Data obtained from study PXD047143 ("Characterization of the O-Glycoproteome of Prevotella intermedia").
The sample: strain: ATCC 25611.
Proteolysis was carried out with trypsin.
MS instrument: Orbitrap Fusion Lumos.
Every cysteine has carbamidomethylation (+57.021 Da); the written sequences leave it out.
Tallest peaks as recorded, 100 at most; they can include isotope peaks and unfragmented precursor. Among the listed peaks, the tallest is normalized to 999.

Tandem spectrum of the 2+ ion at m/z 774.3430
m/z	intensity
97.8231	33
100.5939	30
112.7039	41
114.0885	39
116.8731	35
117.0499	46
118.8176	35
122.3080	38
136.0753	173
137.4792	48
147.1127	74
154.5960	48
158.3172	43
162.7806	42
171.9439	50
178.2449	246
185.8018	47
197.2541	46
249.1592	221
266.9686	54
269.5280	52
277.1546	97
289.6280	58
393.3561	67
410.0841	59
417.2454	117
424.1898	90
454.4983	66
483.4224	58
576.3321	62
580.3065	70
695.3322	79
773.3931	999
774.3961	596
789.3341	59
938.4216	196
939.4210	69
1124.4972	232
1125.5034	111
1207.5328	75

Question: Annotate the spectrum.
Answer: 136.0753 -> imm. Y, 147.1127 -> y(1)+, 249.1592 -> a(2)+, 277.1546 -> b(2)+, 417.2454 -> y(4)+, 424.1898 -> b(3)+, 580.3065 -> y(5)+, 695.3322 -> y(6)+, 938.4216 -> y(8)+, 939.4210 -> y(8)+ 13C, 1124.4972 -> y(9)+, 1125.5034 -> y(9)+ 13C, 1207.5328 -> y(10)-CH4SO+

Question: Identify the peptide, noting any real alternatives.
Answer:
1. LYM(ox)WNEDYAQAK, very strong, 99%

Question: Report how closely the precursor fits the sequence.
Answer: Calculated m/z 774.3454 implies an error of -3.1 ppm.

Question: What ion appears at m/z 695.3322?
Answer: m/z 695.3322 is due to y(6)+, that is, the last 6 residues (DYAQAK), charge 1+.